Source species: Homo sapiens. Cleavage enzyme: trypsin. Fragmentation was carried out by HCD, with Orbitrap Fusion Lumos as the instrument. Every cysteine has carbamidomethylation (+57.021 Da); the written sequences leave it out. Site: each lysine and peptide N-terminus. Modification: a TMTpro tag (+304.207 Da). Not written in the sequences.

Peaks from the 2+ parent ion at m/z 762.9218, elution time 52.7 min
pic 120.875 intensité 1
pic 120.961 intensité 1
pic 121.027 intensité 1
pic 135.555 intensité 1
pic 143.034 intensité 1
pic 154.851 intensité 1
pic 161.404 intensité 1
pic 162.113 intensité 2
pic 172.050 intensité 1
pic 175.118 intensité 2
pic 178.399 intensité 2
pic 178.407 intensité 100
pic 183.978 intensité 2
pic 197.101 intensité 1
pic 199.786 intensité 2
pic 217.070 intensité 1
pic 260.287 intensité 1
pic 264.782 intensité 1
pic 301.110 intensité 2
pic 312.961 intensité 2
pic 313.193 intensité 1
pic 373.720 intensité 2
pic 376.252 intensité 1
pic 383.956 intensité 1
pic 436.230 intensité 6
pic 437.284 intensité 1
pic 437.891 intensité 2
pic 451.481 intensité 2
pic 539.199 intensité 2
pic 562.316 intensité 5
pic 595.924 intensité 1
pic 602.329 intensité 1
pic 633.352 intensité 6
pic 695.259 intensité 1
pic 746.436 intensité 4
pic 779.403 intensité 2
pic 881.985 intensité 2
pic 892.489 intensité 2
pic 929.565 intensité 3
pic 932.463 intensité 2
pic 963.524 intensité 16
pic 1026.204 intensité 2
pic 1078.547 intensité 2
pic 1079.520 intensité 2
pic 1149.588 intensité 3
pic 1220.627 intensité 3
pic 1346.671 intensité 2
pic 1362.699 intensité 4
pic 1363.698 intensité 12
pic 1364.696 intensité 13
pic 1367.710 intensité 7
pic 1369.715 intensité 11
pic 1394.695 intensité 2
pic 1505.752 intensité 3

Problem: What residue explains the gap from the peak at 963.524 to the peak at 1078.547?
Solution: Delta = 115.023; match: aspartate (D) (residue mass 115.027).

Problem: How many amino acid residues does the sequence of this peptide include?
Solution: Number of residues: 12.

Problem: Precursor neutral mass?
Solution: M = (m/z − 1.00728) × 2 = 1523.829 Da.

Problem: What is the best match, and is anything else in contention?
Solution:
#1 AADAILTEFGGR (confidence 0.99)

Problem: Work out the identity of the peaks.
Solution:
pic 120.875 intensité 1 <unassigned>
pic 120.961 intensité 1 <unassigned>
pic 121.027 intensité 1 <unassigned>
pic 135.555 intensité 1 <unassigned>
pic 143.034 intensité 1 <unassigned>
pic 154.851 intensité 1 <unassigned>
pic 161.404 intensité 1 <unassigned>
pic 162.113 intensité 2 <unassigned>
pic 172.050 intensité 1 <unassigned>
pic 175.118 intensité 2 <y1>
pic 178.399 intensité 2 <unassigned>
pic 178.407 intensité 100 <unassigned>
pic 183.978 intensité 2 <unassigned>
pic 197.101 intensité 1 <unassigned>
pic 199.786 intensité 2 <unassigned>
pic 217.070 intensité 1 <unassigned>
pic 260.287 intensité 1 <unassigned>
pic 264.782 intensité 1 <unassigned>
pic 301.110 intensité 2 <unassigned>
pic 312.961 intensité 2 <unassigned>
pic 313.193 intensité 1 <unassigned>
pic 373.720 intensité 2 <unassigned>
pic 376.252 intensité 1 <b1>
pic 383.956 intensité 1 <unassigned>
pic 436.230 intensité 6 <y4>
pic 437.284 intensité 1 <unassigned>
pic 437.891 intensité 2 <unassigned>
pic 451.481 intensité 2 <unassigned>
pic 539.199 intensité 2 <unassigned>
pic 562.316 intensité 5 <b3>
pic 595.924 intensité 1 <unassigned>
pic 602.329 intensité 1 <unassigned>
pic 633.352 intensité 6 <b4>
pic 695.259 intensité 1 <unassigned>
pic 746.436 intensité 4 <b5>
pic 779.403 intensité 2 <y7>
pic 881.985 intensité 2 <unassigned>
pic 892.489 intensité 2 <y8>
pic 929.565 intensité 3 <unassigned>
pic 932.463 intensité 2 <unassigned>
pic 963.524 intensité 16 <y9>
pic 1026.204 intensité 2 <unassigned>
pic 1078.547 intensité 2 <y10>
pic 1079.520 intensité 2 <unassigned>
pic 1149.588 intensité 3 <y11>
pic 1220.627 intensité 3 <unassigned>
pic 1346.671 intensité 2 <unassigned>
pic 1362.699 intensité 4 <unassigned>
pic 1363.698 intensité 12 <unassigned>
pic 1364.696 intensité 13 <unassigned>
pic 1367.710 intensité 7 <unassigned>
pic 1369.715 intensité 11 <unassigned>
pic 1394.695 intensité 2 <unassigned>
pic 1505.752 intensité 3 <unassigned>

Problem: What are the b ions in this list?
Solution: b1, b3, b4 and b5.